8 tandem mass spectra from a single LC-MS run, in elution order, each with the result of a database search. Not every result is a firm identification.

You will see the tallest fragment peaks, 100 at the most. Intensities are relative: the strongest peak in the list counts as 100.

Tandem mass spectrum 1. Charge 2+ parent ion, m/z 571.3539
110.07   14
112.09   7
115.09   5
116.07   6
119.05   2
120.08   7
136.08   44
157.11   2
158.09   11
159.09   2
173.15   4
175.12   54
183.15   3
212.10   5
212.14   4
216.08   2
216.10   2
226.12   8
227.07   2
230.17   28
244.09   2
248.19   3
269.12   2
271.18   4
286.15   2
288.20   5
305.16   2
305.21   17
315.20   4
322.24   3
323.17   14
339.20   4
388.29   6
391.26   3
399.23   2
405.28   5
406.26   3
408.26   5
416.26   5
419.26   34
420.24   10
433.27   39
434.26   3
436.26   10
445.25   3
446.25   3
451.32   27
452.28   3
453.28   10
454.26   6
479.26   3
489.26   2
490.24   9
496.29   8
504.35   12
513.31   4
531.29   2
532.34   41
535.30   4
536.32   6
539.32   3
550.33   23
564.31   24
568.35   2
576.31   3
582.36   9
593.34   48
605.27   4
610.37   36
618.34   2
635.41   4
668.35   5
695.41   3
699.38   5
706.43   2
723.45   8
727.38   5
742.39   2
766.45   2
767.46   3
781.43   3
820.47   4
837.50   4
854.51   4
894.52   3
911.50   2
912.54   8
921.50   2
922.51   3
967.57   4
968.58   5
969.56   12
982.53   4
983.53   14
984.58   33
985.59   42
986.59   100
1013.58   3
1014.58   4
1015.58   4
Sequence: [+304.2071]-NIPPQLR
Conf.: 0.99
Mods: a TMTpro tag on the N-terminus
Calculated monoisotopic mass: 1140.6940 Da
Explained intensity: 34%
Backbone bonds with an ion: 6 of 6
Peak labels:
- 112.09: imm. R-NH3
- 157.11: y1-H2O+
- 158.09: y1-NH3+
- 175.12: y1+
- 271.18: y2-NH3+
- 288.20: y2+
- 305.21: intact tag
- 323.17: PPQ internal
- 339.20: PQL internal
- 391.26: a1+
- 399.23: y3-NH3+
- 416.26: y3+
- 419.26: b1+
- 436.26: IPPQ internal
- 496.29: y4-NH3+
- 504.35: a2+
- 513.31: y4+
- 532.34: b2+
- 593.34: y5-NH3+
- 610.37: y5+
- 706.43: y6-NH3+
- 723.45: y6+
- 854.51: b5+

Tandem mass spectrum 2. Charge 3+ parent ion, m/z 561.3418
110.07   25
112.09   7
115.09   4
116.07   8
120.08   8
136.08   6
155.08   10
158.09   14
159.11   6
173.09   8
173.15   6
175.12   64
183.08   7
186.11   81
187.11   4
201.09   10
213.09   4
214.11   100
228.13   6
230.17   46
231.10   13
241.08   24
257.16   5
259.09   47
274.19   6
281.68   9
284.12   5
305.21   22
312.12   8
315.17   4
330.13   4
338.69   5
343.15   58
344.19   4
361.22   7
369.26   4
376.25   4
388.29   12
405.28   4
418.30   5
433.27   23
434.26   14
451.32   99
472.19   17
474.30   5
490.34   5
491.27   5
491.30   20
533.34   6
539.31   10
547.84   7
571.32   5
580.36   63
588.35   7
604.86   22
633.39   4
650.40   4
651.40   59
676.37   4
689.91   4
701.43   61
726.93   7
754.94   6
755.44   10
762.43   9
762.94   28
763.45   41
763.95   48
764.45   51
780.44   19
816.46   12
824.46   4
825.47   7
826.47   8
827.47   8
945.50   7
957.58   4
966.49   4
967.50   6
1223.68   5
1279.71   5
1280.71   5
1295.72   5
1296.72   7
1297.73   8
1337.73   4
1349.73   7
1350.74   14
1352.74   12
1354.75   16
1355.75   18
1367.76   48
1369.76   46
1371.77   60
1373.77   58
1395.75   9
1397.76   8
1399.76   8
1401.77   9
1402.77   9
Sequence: [+304.2071]-K[+304.2071]EDINLSVR
Conf.: 0.90
Mods: a TMTpro tag on the N-terminus and a TMTpro tag on K1
Calculated monoisotopic mass: 1681.0020 Da
Explained intensity: 16%
Backbone bonds with an ion: 8 of 8
Peak labels:
- 112.09: imm. R-NH3
- 158.09: y1-NH3+
- 175.12: y1+
- 257.16: y2-NH3+
- 274.19: y2+
- 305.21: intact tag
- 344.19: y3-NH3+
- 361.22: y3+
- 369.26: b1++
- 474.30: y4+
- 491.30: b3++
- 547.84: b4++
- 571.32: y5-NH3+
- 588.35: y5+
- 604.86: b5++
- 701.43: y6+
- 816.46: y7+
- 945.50: y8+

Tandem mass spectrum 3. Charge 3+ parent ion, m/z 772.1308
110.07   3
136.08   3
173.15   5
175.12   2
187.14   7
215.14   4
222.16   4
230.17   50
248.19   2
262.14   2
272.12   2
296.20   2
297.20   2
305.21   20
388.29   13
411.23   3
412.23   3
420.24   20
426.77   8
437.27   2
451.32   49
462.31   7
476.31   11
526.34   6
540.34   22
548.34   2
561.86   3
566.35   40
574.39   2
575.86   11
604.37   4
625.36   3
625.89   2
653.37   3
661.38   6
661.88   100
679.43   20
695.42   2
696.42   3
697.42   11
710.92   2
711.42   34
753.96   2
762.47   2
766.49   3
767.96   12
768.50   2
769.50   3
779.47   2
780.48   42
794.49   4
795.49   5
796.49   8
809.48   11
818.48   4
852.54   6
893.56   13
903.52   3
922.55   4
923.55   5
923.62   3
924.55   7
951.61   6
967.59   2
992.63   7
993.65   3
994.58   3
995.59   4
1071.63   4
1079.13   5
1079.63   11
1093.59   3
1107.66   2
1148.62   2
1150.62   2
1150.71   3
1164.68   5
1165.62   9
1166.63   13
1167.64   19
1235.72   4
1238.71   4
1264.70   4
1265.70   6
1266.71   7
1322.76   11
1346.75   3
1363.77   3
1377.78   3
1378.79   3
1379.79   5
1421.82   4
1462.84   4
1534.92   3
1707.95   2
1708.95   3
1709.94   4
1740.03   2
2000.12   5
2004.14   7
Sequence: [+304.2071]-DK[+304.2071]VQAGDVITIDK[+304.2071]
Conf.: 0.99
Mods: a TMTpro tag on the N-terminus, a TMTpro tag on K2 and a TMTpro tag on K13
Calculated monoisotopic mass: 2313.3725 Da
Explained intensity: 60%
Backbone bonds with an ion: 12 of 12
Peak labels:
- 187.14: IT-CO internal
- 215.14: IT internal
- 272.12: GDV internal
- 305.21: intact tag
- 420.24: b1+
- 426.77: b2++
- 451.32: y1+
- 476.31: b3++
- 540.34: b4++
- 548.34: y2-H2O+
- 566.35: y2+
- 575.86: b5++
- 604.37: b6++
- 653.37: b7-NH3++
- 661.88: b7++
- 679.43: y3+
- 711.42: b8++
- 762.47: y4-H2O+
- 767.96: b9++
- 780.48: y4+
- 809.48: b10-H2O++
- 818.48: b10++
- 852.54: b2+
- 893.56: y5+
- 923.62: a3+
- 951.61: b3+
- 992.63: y6+
- 1107.66: y7+
- 1150.71: b5+
- 1164.68: y8+
- 1235.72: y9+
- 1322.76: b7+
- 1346.75: y10-NH3+
- 1363.77: y10+
- 1421.82: b8+
- 1462.84: y11+
- 1534.92: b9+

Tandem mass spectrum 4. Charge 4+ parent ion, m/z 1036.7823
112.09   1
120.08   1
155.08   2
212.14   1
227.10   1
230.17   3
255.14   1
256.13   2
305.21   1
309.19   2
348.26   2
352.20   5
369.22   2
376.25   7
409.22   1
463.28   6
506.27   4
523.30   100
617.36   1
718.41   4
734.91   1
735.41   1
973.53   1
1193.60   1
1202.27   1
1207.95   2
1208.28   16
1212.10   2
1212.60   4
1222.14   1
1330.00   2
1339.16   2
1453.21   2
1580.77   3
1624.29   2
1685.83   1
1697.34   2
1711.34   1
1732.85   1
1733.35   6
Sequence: [+304.2071]-ASPGTPGTPELRPTFSPAFSRPSAFSSLAEASDPGPPR
Conf.: 0.60
Peak labels:
- 112.09: imm. R-NH3
- 120.08: imm. F
- 155.08: PG internal
- 227.10: PE internal
- 255.14: y2-NH3+
- 256.13: PGT internal
- 305.21: intact tag
- 348.26: a1+
- 352.20: y3-NH3+
- 369.22: y3+
- 376.25: b1+
- 409.22: y4-NH3+
- 463.28: b2+
- 506.27: y5-NH3+
- 523.30: y5+
- 617.36: b4+
- 718.41: b5+
- 734.91: b12++
- 735.41: b12++ M+1
- 973.53: b8+
- 1207.95: b33+++
- 1685.83: y17+

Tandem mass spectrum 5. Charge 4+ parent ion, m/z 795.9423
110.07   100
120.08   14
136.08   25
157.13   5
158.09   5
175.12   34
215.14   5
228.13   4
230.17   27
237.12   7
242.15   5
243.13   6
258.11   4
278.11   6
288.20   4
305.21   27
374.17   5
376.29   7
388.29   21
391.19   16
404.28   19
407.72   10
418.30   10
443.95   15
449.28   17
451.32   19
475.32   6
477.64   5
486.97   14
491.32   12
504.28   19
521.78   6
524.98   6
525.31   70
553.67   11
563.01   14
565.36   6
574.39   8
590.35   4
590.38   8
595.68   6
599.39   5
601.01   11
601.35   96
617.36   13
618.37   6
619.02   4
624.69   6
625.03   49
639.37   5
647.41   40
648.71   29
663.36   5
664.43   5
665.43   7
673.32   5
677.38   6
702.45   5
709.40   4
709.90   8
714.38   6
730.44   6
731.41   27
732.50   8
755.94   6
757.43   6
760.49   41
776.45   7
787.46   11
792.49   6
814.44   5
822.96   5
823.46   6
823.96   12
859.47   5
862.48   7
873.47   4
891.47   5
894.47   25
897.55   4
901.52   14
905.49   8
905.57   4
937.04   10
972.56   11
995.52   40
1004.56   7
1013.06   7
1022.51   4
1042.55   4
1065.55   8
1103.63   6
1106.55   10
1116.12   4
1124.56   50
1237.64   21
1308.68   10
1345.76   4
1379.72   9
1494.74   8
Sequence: [+304.2071]-VSVGIHK[+304.2071]EDIDAAIETYNLLSER
Conf.: 0.99
Mods: a TMTpro tag on the N-terminus and a TMTpro tag on K7
Calculated monoisotopic mass: 3179.7323 Da
Explained intensity: 72%
Backbone bonds with an ion: 21 of 22
Peak labels:
- 110.07: imm. H
- 136.08: imm. Y
- 158.09: y1-NH3+
- 175.12: y1+
- 215.14: IE-CO internal
- 228.13: NL internal
- 243.13: IE internal
- 258.11: DAA internal
- 278.11: YN internal
- 305.21: intact tag
- 374.17: y3-NH3+
- 376.29: a1+
- 391.19: y3+
- 404.28: b1+
- 443.95: b7+++
- 449.28: b6++
- 486.97: b8+++
- 491.32: b2+
- 504.28: y4+
- 525.31: b9+++
- 563.01: b10+++
- 590.38: b3+
- 601.35: b11+++
- 617.36: y5+
- 625.03: b12+++
- 647.41: b4+
- 648.71: b13+++
- 665.43: b7++
- 677.38: K[+304.2071]ED internal
- 714.38: y6-NH3+
- 731.41: y6+
- 732.50: a5+
- 760.49: b5+
- 787.46: b9++
- 814.44: HK[+304.2071]ED internal
- 894.47: y7+
- 897.55: b6+
- 901.52: b11++
- 937.04: b12++
- 972.56: b13++
- 995.52: y8+
- 1106.55: y9-H2O+
- 1124.56: y9+
- 1237.64: y10+
- 1308.68: y11+
- 1379.72: y12+
- 1494.74: y13+
Probably co-isolated: [+304.2071]-GLDVDSLVIEHIQVNK[+304.2071]/3 at m/z 796.46, with y1+ 451.32, b2+ 475.32, y2+ 565.36, b3+ 590.35, y3+ 664.43, y4+ 792.49, b6+ 891.47, y5+ 905.57, b7+ 1004.56, b8+ 1103.63, b10+ 1345.76

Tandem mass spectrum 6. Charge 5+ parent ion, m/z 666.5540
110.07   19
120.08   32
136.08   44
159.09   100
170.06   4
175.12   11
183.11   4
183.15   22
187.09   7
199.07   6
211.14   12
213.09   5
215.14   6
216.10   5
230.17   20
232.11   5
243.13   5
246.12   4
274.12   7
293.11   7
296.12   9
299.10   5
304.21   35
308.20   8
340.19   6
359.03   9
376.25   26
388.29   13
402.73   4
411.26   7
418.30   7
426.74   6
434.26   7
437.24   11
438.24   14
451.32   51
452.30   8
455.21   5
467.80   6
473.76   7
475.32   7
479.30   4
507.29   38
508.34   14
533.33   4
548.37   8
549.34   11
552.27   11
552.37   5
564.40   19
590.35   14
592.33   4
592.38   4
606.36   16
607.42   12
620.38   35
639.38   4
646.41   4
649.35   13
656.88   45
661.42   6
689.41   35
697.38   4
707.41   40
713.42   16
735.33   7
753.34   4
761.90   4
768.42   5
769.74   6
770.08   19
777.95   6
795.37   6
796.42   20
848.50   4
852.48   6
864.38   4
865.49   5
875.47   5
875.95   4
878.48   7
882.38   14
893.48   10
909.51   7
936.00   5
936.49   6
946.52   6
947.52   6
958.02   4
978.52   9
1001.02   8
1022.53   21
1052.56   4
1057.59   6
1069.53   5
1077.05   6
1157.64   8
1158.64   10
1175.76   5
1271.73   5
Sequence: [+304.2071]-AMLSWEPPLEDGGSEITNYIVDK[+304.2071]R
Conf.: 0.99
Mods: a TMTpro tag on the N-terminus and a TMTpro tag on K23
Calculated monoisotopic mass: 3327.7306 Da
Explained intensity: 52%
Backbone bonds with an ion: 17 of 23
Peak labels:
- 136.08: imm. Y
- 159.09: imm. W
- 175.12: y1+
- 183.15: PL-CO internal
- 211.14: PL internal
- 215.14: IT internal
- 216.10: TN internal
- 243.13: LE internal
- 246.12: SW-CO internal
- 274.12: SW internal
- 304.21: y2++
- 308.20: PPL internal
- 340.19: PLE internal
- 376.25: b1+
- 411.26: y4++
- 437.24: EPPL internal
- 455.21: PLED internal
- 467.80: y5++
- 479.30: a2+
- 507.29: b2+
- 549.34: y6++
- 552.27: PPLED internal
- 592.38: a3+
- 606.36: y7++
- 607.42: y2+
- 620.38: b3+
- 656.88: y8++
- 707.41: b4+
- 713.42: y9++
- 769.74: y18+++
- 777.95: y10++
- 865.49: a5+
- 875.47: b5-H2O+
- 878.48: y13++
- 893.48: b5+
- 936.00: y14++
- 936.49: y14++ M+1
- 1022.53: b6+

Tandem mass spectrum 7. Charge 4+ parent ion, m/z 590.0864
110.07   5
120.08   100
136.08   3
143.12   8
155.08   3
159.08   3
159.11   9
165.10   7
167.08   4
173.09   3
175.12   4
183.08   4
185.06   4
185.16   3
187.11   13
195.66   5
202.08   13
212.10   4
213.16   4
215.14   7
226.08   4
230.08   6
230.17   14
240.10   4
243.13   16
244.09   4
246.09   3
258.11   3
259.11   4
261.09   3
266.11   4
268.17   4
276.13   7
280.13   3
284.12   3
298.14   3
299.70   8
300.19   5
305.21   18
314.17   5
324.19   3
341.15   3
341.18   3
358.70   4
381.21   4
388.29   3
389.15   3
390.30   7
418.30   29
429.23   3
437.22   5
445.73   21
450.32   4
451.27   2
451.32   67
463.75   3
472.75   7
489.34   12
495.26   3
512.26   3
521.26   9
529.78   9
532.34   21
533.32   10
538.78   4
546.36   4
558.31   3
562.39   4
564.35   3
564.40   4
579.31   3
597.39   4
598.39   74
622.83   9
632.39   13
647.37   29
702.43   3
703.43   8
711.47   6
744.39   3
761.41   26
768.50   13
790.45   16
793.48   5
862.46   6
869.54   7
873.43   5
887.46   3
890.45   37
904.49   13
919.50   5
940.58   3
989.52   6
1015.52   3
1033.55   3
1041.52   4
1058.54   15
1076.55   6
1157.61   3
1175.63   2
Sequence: [+304.2071]-LNDNEVSVLEATGIFK[+304.2071]
Conf.: 0.99
Mods: a TMTpro tag on the N-terminus and a TMTpro tag on K16
Calculated monoisotopic mass: 2356.3135 Da
Explained intensity: 68%
Backbone bonds with an ion: 14 of 15
Peak labels:
- 120.08: imm. F
- 155.08: AT-H2O internal
- 159.08: TG internal
- 159.11: VS-CO internal
- 173.09: AT internal
- 185.16: VL-CO internal
- 187.11: VS internal
- 202.08: ND-CO internal
- 213.16: VL internal
- 215.14: LE-CO internal
- 226.08: NE-H2O internal
- 230.08: ND internal
- 243.13: LE internal
- 244.09: NE internal
- 299.70: y2++
- 300.19: SVL internal
- 305.21: intact tag
- 314.17: LEA internal
- 390.30: a1+
- 418.30: b1+
- 429.23: SVLE internal
- 451.32: y1+
- 532.34: b2+
- 598.39: y2+
- 647.37: b3+
- 711.47: y3+
- 744.39: b4-NH3+
- 761.41: b4+
- 768.50: y4+
- 790.45: y12-NH3++
- 862.46: a5+
- 869.54: y5+
- 873.43: b5-NH3+
- 890.45: b5+
- 904.49: y14-H2O++
- 940.58: y6+
- 989.52: b6+
- 1058.54: b7-H2O+
- 1076.55: b7+
- 1157.61: b8-H2O+
- 1175.63: b8+

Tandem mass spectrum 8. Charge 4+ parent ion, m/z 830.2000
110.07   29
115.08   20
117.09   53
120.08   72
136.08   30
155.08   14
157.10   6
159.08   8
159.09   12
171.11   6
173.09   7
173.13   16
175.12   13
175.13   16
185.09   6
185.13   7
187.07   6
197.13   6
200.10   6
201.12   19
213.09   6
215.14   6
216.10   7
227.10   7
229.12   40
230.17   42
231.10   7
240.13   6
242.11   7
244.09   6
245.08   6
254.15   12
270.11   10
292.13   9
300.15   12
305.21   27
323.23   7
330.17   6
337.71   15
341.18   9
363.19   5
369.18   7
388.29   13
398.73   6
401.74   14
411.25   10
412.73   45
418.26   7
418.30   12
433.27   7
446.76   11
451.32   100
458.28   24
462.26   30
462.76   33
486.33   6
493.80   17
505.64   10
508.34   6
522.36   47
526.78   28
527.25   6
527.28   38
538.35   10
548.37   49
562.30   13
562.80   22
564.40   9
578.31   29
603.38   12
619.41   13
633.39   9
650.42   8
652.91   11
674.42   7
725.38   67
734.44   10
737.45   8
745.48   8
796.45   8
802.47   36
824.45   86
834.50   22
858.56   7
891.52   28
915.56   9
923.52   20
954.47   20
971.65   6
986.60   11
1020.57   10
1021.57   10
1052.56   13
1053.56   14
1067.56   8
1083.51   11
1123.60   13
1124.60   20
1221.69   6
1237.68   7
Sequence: [+304.2071]-SADFVVEAIGTEVGTLGFSIEGPSQAK[+304.2071]
Conf.: 0.99
Mods: a TMTpro tag on the N-terminus and a TMTpro tag on K27
Calculated monoisotopic mass: 3316.7688 Da
Explained intensity: 36%
Backbone bonds with an ion: 13 of 26
Peak labels:
- 120.08: imm. F
- 242.11: GPS internal
- 292.13: GFS internal
- 300.15: VEA internal
- 305.21: intact tag
- 330.17: TEV internal
- 451.32: y1+
- 522.36: y2+
- 578.31: b3+
- 633.39: y3-NH3+
- 650.42: y3+
- 725.38: b4+
- 737.45: y4+
- 796.45: a5+
- 824.45: b5+
- 834.50: y5+
- 891.52: y6+
- 923.52: b6+
- 1020.57: y7+
- 1021.57: y7+ M+1
- 1052.56: b7+
- 1053.56: b7+ M+1
- 1123.60: b8+

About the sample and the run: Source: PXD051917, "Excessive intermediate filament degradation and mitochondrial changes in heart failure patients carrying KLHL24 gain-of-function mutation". Species: Homo sapiens. Digestion was done with trypsin. The instrument in this experiment was Orbitrap Exploris 480; ions were fragmented by HCD.